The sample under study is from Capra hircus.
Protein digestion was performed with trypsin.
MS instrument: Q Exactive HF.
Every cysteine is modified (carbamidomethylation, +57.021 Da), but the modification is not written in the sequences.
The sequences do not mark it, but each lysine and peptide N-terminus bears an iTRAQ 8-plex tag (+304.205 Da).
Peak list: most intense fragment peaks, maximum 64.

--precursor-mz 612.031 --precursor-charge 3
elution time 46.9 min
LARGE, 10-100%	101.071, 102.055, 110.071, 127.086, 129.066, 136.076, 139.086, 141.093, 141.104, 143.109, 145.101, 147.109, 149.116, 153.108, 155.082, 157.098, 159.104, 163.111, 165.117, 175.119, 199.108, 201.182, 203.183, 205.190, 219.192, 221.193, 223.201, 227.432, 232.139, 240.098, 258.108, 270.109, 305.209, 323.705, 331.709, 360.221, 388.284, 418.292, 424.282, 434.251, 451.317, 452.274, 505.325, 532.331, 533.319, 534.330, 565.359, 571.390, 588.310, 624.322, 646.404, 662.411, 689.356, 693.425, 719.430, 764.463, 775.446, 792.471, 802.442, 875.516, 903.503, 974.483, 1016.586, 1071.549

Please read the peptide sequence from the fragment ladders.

From precursor m/z 612.031 and charge 3+, the neutral mass comes to 1833.071 Da.

y-ion series, C-terminus onward, starting at 19.018 (water plus a proton):
y1 451.317: +432.299 = K(+304.21)
y2 565.359: +114.042 = N
y3 662.411: +97.052 = P
y4 719.430: +57.019 = G
From the last y ion up to MH+: 1114.65 = a gap that this step does not resolve

b series, reading in from the N-terminus, initial value a proton (1.007):
b1 434.251: +433.244 = E with the terminal +304.21
b2 533.319: +99.068 = V
b3 646.404: +113.085 = L/I
b4 775.446: +129.042 = E
b5 903.503: +128.057 = Q
b6 1016.586: +113.083 = L/I

b 1016.586 plus y 719.430 differs from the neutral mass plus two protons by 99.07 = V

Peptide match EVLEQLVGPNK; calc. mass 1833.082 Da. The mass differences alone cannot distinguish L from I.

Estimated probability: 99%
Ion assignments: immonium Q at 101.071, immonium E at 102.055, cleaved tag at 305.209, y3++ at 331.709, y4++ at 360.221, b1 at 434.251, y1 at 451.317, a2 at 505.325, b2 at 533.319, y2 at 565.359, b3 at 646.404, y3 at 662.411, y4 at 719.430, b4 at 775.446, b5 at 903.503, b6 at 1016.586